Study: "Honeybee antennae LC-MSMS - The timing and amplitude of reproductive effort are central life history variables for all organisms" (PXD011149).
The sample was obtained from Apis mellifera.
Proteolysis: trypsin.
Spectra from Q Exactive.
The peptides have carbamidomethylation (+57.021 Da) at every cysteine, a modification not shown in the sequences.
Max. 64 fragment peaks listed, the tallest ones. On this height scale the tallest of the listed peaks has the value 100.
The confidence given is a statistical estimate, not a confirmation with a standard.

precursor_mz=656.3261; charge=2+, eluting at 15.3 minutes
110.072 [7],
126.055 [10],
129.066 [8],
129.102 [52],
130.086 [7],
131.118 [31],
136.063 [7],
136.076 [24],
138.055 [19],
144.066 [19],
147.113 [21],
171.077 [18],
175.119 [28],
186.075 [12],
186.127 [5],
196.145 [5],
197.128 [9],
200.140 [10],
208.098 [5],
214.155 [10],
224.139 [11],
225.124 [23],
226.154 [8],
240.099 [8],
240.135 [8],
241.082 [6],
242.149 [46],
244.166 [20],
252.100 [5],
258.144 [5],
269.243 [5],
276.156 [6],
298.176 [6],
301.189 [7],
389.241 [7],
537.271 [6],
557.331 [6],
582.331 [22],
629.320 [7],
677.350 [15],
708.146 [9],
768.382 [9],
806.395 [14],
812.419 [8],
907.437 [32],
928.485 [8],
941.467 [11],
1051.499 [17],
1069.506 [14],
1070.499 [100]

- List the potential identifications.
  1. IQYTESSNIEK (99%)

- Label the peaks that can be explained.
  y_1-H2O 129.10; y_1-NH3 130.09; immonium Y 136.08; y_1 147.11; a_2 214.16; b_2-H2O 224.14; b_2-NH3 225.12; b_2 242.15; y_2-H2O 258.14; y_2 276.16; y_3 389.24; y_6 677.35; y_7 806.40; y_8 907.44; y_9 1070.50

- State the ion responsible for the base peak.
  m/z 1070.499 is due to y_9, that is, the last 9 residues (YTESSNIEK), charge 1+.

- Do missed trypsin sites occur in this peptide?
  Zero.

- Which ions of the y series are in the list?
  y1, y2, y3, y6, y7, y8 and y9.

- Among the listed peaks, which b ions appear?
  b2.